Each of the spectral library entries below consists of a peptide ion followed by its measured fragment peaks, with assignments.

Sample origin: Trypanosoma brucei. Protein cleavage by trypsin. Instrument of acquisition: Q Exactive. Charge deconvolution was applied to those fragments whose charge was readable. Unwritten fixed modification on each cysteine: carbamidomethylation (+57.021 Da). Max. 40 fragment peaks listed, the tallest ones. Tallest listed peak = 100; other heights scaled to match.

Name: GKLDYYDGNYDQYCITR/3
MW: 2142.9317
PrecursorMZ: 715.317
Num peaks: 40
101.072 8 imm(Q)
102.056 5
110.072 13
120.081 16
129.103 40
130.087 6
136.076 69 imm(Y)
147.112 3
159.078 3
159.091 6
175.119 14 y1
185.165 4
186.124 4 b2
201.124 4
213.159 3
217.136 3
244.165 4
266.149 3
276.166 13 y2
315.201 4
389.251 10 y3
544.255 3
549.282 36 y4
560.280 4 b5-17
573.336 4
621.399 4
637.347 3
706.877 3
712.348 25 y5
823.373 9 y6-17
840.394 16 y6
856.422 5
949.475 5
955.433 17 y7
957.419 4
1026.434 5 b9
1027.457 3
1187.563 4
1429.774 100
1700.909 5
Certainty: high, 99%

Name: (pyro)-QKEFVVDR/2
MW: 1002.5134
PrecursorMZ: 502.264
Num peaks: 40
101.072 12 imm(Q)
102.056 13 imm(E)
110.072 34
120.081 29 imm(F)
129.103 61
130.066 14
136.076 100
147.113 11
158.093 13 y1-17
159.092 28
171.113 9
173.129 9
175.119 66 y1
193.098 51
221.092 21
222.124 9 b2-18
240.135 20 b2
246.156 22
290.147 9 y2
351.168 12 b3-18
369.177 10 b3
375.200 9
389.215 27 y3
450.214 15
487.301 13
488.287 27 y4
539.221 9
560.281 63
615.362 10
635.353 31 y5
650.378 8
672.382 88
746.356 11
764.397 23 y6
785.464 36
792.403 8
890.461 10
1232.575 8
1297.505 8
1315.521 16
Certainty: high, 99%